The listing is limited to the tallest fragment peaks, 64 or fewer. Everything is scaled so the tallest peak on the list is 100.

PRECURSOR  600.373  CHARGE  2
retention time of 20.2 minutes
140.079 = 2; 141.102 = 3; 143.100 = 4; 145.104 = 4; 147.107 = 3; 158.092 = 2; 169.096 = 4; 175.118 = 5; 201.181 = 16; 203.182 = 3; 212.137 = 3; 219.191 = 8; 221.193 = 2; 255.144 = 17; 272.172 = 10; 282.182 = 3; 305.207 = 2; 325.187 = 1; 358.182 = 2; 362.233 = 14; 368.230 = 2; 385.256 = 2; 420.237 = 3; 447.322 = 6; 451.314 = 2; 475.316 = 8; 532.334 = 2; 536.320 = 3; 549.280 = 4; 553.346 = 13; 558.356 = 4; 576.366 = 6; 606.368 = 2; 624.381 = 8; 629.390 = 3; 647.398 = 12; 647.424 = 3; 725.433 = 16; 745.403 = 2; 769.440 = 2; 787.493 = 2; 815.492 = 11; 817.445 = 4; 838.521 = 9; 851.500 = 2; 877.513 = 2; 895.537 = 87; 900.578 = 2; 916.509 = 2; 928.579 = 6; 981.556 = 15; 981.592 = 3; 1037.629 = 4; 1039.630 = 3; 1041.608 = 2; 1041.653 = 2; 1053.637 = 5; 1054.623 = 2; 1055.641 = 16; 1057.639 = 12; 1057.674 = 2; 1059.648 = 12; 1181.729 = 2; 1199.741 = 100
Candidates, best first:
  [iTRAQ8plex]-GLTAPALPR: 99%
Mods: an iTRAQ 8-plex tag on the N-terminus
Molecular formula: C47[13C]7H94N15[15N]O14
Share of listed intensity explained: 51%
Backbone bonds with an ion: 7 of 8
Measured neutral mass: 1198.731 Da
Order not fixed by the main ion series: P5-A6
Labelled peaks:
175.118 y1+
272.172 y2+
385.256 y3+
553.346 y5+
624.381 y6+
725.433 y7+
838.521 y8+
362.233 b1+
475.316 b2+
576.366 b3+
647.398 b4+
815.492 b6+
928.579 b7+
158.092 y1-NH3+
255.144 y2-NH3+
368.230 y3-NH3+
536.320 y5-NH3+
558.356 b3-H2O+
629.390 b4-H2O+
447.322 a2+
787.493 a6+
900.578 a7+
1199.741 precursor+
282.182 internal-PAL

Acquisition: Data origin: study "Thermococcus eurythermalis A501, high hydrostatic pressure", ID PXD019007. organism=Thermococcus eurythermalis. Quantitative proteomics of the hyperthermophilic, piezophilic archaeon Thermococcus eurythermalis A501 under extreme stresses, here high hydrostatic pressure. Cells grown at 40 MPa (at 85°C and 95°C) were compared with the optimal condition (85°C, pH 7, 2.3% NaCl, 10 MPa), using quadruplicate cultures and 8-plex iTRAQ labelling. The sample: strain: A501; material: cells; medium: Thermococcales rich medium; genome: CP008887-CP008888. Proteins were digested with trypsin. Instrument of acquisition: TripleTOF 5600.